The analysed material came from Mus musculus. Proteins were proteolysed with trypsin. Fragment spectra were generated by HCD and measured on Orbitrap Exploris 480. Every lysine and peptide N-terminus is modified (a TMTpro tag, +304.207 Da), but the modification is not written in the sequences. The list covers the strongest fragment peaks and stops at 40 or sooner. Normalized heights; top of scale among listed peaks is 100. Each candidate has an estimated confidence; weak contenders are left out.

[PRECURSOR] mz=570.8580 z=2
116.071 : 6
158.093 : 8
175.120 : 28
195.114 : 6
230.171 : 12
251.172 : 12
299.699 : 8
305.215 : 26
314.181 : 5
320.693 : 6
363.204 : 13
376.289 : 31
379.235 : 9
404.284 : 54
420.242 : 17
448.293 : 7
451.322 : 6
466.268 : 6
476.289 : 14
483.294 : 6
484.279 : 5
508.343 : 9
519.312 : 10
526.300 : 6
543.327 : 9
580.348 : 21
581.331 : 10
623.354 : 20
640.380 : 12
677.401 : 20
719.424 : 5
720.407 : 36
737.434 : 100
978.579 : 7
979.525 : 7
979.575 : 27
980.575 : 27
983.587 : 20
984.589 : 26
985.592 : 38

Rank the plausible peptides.
VPPPALSR, 98%

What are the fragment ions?
175.120: y1 +R, 543.327: y5, 640.380: y6 +P, 320.693: y6++, 737.434: y7 +P, 404.284: b1 +V, 158.093: y1-NH3, 526.300: y5-NH3, 623.354: y6-NH3, 719.424: y7-H2O, 720.407: y7-NH3, 376.289: a1, 195.114: internal PP, 363.204: internal PPPA, 379.235: internal PPAL, 466.268: internal PPALS, 476.289: internal PPPAL, 305.215: tag ion